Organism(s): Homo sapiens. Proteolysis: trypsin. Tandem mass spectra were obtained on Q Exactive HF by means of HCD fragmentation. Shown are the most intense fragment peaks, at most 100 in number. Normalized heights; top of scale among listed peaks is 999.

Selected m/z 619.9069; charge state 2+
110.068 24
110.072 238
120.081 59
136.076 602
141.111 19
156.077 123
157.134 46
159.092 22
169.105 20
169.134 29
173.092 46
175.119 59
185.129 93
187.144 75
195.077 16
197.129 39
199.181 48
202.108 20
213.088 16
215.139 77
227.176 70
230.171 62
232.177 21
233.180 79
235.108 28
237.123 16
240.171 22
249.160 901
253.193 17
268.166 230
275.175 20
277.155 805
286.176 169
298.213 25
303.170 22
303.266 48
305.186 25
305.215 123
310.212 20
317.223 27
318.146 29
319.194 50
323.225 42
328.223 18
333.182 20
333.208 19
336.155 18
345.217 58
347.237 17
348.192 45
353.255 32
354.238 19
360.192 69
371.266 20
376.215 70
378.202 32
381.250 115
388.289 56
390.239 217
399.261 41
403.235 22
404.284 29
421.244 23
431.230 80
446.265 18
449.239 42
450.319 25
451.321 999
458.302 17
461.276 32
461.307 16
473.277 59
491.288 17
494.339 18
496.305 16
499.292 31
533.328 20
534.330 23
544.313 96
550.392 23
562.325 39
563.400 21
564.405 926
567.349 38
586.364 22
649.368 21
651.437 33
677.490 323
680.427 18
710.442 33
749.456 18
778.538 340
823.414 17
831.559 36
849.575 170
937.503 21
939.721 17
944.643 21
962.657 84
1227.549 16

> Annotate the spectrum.
y_1+ +K(tmtpro) 451.32
y_2+ +L 564.41
y_3+ +L 677.49
y_4+ +T 778.54
y_5+ +A 849.58
y_6+ +L 962.66
b_2+ +YI 277.16
b_3+ +L 390.24
b_4+ +A 461.28
b_5+ +T 562.33
y_5-H2O+ 831.56
y_6-H2O+ 944.64
b_5-H2O+ 544.31
a_2+ 249.16
a_5+ 534.33
LA-CO internal 157.13
AT internal 173.09
LA internal 185.13
TL-CO internal 187.14
TL-H2O internal 197.13
IL-CO internal 199.18
TL internal 215.14
IL internal 227.18
LAT-H2O internal 268.17
LAT internal 286.18
ILA internal 298.21
TLL-H2O internal 310.21
TLL internal 328.22
ILAT internal 399.26
immonium Y 136.08
whole tag 305.22

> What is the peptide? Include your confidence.
YILATLLK(tmtpro), confident, 99%

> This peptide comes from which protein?
Aspartate--tRNA ligase, mitochondrial (DARS2, Q6PI48), residues 551 to 558.

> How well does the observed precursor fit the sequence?
The m/z should be 619.9058 in theory, so the error is +1.8 ppm.